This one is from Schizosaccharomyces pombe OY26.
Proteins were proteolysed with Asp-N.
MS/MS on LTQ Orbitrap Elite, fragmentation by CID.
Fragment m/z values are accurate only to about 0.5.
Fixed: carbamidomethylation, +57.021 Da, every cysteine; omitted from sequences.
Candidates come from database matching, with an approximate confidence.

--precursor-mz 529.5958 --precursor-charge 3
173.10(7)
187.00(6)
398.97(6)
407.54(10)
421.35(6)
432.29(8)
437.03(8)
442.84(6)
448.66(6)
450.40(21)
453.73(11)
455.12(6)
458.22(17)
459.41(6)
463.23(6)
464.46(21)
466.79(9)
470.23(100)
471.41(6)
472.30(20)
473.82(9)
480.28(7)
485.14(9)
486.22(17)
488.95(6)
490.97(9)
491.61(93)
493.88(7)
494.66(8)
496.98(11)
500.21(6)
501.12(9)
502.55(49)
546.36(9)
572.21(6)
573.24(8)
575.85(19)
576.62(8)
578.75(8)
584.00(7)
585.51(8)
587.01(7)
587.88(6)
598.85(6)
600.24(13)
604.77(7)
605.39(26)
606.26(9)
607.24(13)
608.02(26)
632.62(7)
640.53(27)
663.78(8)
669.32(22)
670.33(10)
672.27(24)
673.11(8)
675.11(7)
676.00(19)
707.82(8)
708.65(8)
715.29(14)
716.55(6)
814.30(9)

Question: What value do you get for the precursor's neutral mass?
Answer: Applying (m/z − 1.00728) × 3 yields 1585.766 Da.

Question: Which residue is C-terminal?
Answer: L/I (leucine or isoleucine).

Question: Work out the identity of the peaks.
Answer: 669.32 (y5) | 608.02 (y9++) | 672.27 (y10++ +E) | 707.82 (y11++ +A) | 491.61 (y12+++ +G) | 173.10 (b2 +DG) | 470.23 (b5-NH3) | 471.41 (b5-NH3 iso1) | 670.33 (y5 iso1)

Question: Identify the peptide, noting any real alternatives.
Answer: {"DGAENRFKFSRM(+15.99)L": "99%"}

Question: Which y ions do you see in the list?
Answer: y5, y9, y10, y11 and y12.

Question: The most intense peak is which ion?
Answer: The signal at m/z 470.23 corresponds to b5-NH3, namely the first 5 residues (DGAEN), charge 1+ after loss of ammonia.

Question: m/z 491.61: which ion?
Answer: m/z 491.61 corresponds to y12+++, i.e. the last 12 residues (GAENRFKFSRML), charge 3+.